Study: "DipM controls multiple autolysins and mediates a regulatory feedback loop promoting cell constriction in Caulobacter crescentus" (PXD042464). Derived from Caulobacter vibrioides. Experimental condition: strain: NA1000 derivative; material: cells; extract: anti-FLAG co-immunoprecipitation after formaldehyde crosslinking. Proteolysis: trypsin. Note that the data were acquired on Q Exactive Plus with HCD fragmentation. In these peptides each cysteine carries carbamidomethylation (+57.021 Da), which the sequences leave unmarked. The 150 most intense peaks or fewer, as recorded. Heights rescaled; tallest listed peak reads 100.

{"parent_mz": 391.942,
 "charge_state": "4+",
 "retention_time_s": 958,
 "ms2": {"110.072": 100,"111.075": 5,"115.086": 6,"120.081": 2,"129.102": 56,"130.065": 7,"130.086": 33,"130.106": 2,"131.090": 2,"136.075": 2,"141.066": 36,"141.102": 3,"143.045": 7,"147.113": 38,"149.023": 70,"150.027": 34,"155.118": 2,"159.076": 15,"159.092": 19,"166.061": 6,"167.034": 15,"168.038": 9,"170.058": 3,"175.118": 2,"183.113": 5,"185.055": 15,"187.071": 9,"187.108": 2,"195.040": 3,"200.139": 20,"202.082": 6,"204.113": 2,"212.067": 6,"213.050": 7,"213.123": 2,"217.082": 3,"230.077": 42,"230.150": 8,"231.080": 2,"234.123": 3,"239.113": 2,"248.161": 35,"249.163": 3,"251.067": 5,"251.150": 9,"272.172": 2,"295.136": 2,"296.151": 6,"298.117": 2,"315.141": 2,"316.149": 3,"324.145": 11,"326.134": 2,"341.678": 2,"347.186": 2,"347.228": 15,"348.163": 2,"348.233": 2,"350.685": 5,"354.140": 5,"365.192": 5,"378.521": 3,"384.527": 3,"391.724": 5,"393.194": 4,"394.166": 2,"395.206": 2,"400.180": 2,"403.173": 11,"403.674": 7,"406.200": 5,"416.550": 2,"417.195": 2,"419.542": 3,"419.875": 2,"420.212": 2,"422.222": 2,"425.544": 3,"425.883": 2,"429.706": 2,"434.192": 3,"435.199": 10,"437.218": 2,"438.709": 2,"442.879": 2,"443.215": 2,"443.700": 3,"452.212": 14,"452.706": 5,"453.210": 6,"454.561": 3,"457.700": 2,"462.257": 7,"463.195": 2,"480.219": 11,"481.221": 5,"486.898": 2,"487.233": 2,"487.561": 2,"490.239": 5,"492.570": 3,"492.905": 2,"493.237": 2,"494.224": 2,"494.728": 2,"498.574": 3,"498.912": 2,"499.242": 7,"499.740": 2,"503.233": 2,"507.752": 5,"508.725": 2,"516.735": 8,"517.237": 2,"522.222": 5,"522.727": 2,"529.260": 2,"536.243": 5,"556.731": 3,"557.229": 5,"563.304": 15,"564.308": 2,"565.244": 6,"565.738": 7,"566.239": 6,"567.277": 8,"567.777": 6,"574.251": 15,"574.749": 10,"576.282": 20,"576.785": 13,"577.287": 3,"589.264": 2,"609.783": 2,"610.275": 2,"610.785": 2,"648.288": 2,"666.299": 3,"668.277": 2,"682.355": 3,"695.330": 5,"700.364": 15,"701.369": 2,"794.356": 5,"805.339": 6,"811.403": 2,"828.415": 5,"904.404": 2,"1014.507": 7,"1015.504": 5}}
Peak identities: y1 147.113, y2 248.161, y3 347.228, y4 462.257, y5 563.304, y6 700.364, y6++ 350.685, y6+++ 234.123, y7 828.415, y8 1014.507, y8++ 507.752, y9++ 576.282, y9+++ 384.527, y10+++ 422.222, y12+++ 498.574, b2 187.071, y1-H2O 129.102, y1-NH3 130.086, y2-H2O 230.150, y6-H2O 682.355, y6-H2O++ 341.678, y7-NH3 811.403, y7-NH3++ 406.200, y8-NH3++ 499.242, y9-H2O++ 567.277, a2 159.076, int(DN-CO) 202.082, int(TD) 217.082, int(DN) 230.077, int(HT) 239.113, int(IH) 251.150, int(HW-CO) 296.151, int(TDV) 316.149, int(HW) 324.145, int(HTD) 354.140, int(NIH) 365.192, int(TDVT) 417.195, int(HTDV) 453.210, int(DNIH) 480.219, int(HWQH) 589.264, immonium H 110.072, immonium W 159.092, immonium H 13C 111.075, y1-H2O 13C 130.106, y1-NH3 13C 131.090, int(DN) 13C 231.080, y2 13C 249.163, y3 13C 348.233, int(DNIH) 13C 481.221, y12+++ 13C 498.912, y8-NH3++ 13C 499.740, y5 13C 564.308, y9-H2O++ 13C 567.777, y9++ 13C 576.785, y9++ 13C2 577.287, y6 13C 701.369, y8 13C 1015.504
Peptide call: ADNIHWQHTDVTK
Assignment confidence: 0.99
Mods: none | Chemical formula: C68H101N21O22 | Calculated monoisotopic mass: 1563.7430 Da | Cleavages seen: 12 of 12 | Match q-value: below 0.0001 | Source protein: Multifunctional fusion protein (cysC, A0A0H3C9Q7) | Position in protein: 437-449 | Order not shown by the fragments: none